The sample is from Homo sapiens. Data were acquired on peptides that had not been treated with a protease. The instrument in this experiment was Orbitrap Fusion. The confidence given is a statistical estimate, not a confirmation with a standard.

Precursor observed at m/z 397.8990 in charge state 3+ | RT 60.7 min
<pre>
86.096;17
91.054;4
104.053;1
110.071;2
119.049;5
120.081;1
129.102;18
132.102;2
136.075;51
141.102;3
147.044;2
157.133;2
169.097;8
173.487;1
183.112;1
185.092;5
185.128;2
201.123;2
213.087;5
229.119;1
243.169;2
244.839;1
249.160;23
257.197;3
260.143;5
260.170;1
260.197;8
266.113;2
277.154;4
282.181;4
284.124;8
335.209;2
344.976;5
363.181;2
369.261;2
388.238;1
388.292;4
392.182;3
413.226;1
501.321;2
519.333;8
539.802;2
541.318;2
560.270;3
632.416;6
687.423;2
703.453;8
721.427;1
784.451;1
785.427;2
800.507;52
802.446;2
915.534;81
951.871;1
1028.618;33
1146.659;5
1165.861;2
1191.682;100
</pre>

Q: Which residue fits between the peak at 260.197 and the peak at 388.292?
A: Gap: 128.095 | Match: lysine (K) | Residue mass: 128.095

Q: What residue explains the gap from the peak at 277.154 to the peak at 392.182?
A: Delta = 115.028; match: aspartate (D) (residue mass 115.027).

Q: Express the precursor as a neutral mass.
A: 1190.675 Da. Working: subtract the proton mass 1.00728 from the m/z, then multiply by 3.

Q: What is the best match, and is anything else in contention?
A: YIDPAIMKKL (99%)

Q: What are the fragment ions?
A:
m/z 86.096: Imm-L/I
m/z 104.053: Imm-M
m/z 132.102: y1+
m/z 136.075: Imm-Y
m/z 141.102: int(PA-CO)
m/z 157.133: int(AI-CO)
m/z 169.097: int(PA)
m/z 185.092: int(DP-CO)
m/z 185.128: int(AI)
m/z 201.123: int(ID-CO)
m/z 213.087: int(DP)
m/z 229.119: int(ID)
m/z 243.169: y2-NH3+
m/z 249.160: a2+
m/z 257.197: int(KK)
m/z 260.143: int(MK)
m/z 260.170: y4++
m/z 260.197: y2+
m/z 277.154: b2+
m/z 282.181: int(PAI)
m/z 284.124: int(DPA)
m/z 388.238: int(MKK)
m/z 388.292: y3+
m/z 392.182: b3+
m/z 501.321: y4-H2O+
m/z 519.333: y4+
m/z 541.318: int(PAIMK)
m/z 560.270: b5+
m/z 632.416: y5+
m/z 703.453: y6+
m/z 800.507: y7+
m/z 915.534: y8+
m/z 1028.618: y9+
m/z 1191.682: prec+